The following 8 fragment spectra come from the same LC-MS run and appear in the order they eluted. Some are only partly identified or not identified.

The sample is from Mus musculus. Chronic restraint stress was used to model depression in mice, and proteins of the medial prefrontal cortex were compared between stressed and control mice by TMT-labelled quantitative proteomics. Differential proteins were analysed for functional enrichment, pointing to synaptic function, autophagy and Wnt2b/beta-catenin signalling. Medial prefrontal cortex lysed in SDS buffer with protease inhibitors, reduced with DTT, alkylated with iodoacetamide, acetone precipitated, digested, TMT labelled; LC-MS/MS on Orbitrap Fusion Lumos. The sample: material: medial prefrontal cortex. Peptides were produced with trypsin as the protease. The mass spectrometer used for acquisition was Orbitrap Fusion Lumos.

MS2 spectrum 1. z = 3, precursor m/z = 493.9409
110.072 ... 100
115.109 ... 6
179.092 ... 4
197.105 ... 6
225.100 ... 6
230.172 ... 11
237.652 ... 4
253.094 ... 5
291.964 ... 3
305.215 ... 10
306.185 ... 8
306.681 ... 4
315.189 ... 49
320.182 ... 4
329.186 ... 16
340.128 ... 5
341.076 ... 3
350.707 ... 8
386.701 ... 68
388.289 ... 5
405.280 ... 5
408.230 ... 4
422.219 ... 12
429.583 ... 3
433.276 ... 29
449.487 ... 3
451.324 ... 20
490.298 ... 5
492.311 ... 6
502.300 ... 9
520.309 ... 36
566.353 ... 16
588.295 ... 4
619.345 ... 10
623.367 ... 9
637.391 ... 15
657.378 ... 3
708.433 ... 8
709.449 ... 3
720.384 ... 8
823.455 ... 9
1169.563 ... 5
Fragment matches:
y1 +K[TMTpro] 451.324
y2 +D 566.353
y3 +G 623.367
b2 +[TMTpro]-NA 490.298
b3 +E 619.345
b4 +T 720.384
Imm-H 110.072
cleaved tag 305.215
Proposed peptide: [TMTpro]-NAETHGDK[TMTpro]
Confidence: highly likely
Chemical formula: C50[13C]14H104N14[15N]4O21
Mass error: +2.3 ppm
Taxon: Mus musculus
Order not shown by the fragments: N1-A2

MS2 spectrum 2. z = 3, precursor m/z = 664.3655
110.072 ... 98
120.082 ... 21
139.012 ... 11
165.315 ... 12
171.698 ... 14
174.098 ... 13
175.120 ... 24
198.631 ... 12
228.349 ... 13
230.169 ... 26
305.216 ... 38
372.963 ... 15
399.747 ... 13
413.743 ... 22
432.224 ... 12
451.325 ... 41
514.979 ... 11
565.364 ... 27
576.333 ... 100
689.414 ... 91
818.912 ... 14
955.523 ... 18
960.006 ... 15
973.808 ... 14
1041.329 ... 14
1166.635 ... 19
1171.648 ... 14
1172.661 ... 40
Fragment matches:
y1 +K[TMTpro] 451.325
y2 +N 565.364
b3 +[TMTpro]-GVD 576.333
b4 +L 689.414
b5^2+ +H 413.743
b6 +E 955.523
Imm-H 110.072
cleaved tag 305.216
Proposed peptide: [TMTpro]-GVDLHEQSQQNK[TMTpro]
Confidence: highly likely
Chemical formula: C72[13C]14H141N21[15N]4O28
Mass error: +0.9 ppm
Taxon: Mus musculus
Order not shown by the fragments: G1-D3, Q7-Q10

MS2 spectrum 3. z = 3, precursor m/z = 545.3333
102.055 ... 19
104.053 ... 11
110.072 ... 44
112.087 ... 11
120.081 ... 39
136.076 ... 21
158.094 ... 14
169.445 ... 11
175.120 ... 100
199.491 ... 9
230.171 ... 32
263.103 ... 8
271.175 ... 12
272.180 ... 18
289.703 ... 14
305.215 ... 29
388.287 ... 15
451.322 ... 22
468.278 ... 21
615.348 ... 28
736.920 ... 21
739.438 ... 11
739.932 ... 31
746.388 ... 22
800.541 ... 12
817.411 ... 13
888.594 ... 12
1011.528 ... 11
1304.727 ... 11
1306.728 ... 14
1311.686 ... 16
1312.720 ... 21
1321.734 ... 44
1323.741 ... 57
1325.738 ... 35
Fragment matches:
y1 +R 175.120
y5 888.594
b1 +[TMTpro]-Y 468.278
b2 +F 615.348
b3 +M 746.388
y1-NH3 158.094
y4-NH3 800.541
Imm-M 104.053
Imm-R-NH3 112.087
Imm-F 120.081
Imm-Y 136.076
cleaved tag 305.215
Proposed peptide: [TMTpro]-YFMAPLK[TMTpro]R
Confidence: more likely than not

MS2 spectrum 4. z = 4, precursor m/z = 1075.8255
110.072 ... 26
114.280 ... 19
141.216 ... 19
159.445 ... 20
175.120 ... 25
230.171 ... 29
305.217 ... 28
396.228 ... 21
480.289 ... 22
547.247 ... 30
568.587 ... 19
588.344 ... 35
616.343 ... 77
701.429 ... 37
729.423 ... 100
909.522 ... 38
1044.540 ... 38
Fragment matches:
y1 +R 175.120
y4 +ENE 547.247
b3 +[TMTpro]-SSH 616.343
b4 +L 729.423
b11^2+ 909.522
a3 588.344
a4 701.429
internal PQAV 396.228
Imm-H 110.072
cleaved tag 305.217
Proposed peptide: [TMTpro]-SSHLPTEVTEK[TMTpro]PQAVPVSFEFSEAK[TMTpro]DENER
Confidence: about even

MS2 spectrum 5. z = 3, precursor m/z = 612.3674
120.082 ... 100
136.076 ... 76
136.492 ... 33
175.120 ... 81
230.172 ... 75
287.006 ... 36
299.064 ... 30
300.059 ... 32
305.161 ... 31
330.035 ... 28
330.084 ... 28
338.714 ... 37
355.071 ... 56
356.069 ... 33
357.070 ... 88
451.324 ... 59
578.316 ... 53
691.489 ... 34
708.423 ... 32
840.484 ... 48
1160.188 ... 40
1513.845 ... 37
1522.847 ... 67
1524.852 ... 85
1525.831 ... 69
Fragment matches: no assignments
Proposed peptide: none found

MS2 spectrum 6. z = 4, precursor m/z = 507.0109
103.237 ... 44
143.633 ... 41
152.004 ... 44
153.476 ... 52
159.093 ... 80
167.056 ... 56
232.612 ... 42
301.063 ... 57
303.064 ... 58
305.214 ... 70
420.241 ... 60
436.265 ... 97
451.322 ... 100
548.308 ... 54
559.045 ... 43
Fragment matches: no assignments
Proposed peptide: unassigned

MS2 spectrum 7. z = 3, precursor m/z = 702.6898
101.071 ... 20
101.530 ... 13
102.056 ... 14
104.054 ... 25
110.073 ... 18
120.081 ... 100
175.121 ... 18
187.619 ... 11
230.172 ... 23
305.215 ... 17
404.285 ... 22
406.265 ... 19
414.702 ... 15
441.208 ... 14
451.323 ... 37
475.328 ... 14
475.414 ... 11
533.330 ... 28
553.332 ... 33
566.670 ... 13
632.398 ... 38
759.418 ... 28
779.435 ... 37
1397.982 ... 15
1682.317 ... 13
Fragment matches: no assignments
Proposed peptide: unknown

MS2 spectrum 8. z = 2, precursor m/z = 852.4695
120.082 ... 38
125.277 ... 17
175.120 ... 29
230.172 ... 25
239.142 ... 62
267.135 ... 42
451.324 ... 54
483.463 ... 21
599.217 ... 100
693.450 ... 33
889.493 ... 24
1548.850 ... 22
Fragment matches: no assignments
Proposed peptide: unknown